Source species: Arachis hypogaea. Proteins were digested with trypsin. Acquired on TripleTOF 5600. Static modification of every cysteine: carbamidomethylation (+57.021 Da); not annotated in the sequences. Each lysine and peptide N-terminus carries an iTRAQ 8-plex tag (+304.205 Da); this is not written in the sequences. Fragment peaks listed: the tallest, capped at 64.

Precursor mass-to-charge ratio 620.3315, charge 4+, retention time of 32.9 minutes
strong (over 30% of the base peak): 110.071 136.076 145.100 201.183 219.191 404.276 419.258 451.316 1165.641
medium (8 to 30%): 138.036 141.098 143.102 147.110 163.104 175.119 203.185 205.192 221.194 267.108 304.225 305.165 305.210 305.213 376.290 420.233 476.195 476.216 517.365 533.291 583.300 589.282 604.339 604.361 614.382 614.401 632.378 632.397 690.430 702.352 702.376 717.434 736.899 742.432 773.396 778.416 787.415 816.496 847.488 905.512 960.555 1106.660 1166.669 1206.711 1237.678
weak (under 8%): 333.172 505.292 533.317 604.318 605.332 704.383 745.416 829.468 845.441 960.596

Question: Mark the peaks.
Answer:
136.076,immonium Y
451.316,y1
404.276,b1
110.071,immonium H
305.213,cleaved tag
517.365,b2
847.488,b6
614.382,y2
376.290,a1
632.397,b3
1206.711,b9
736.899,b11 2+
787.415,b12 2+
742.432,y4
905.512,y5
960.555,b7
778.416,b12-H2O 2+
829.468,b6-H2O

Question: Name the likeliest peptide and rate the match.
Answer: VIDGTGLFVHETYGAYK (confidence 99%)

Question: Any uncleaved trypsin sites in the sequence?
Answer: Missed sites: 0.

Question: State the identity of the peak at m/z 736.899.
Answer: That peak, m/z 736.899, is b11 2+: the first 11 residues (VIDGTGLFVHE), charge 2+.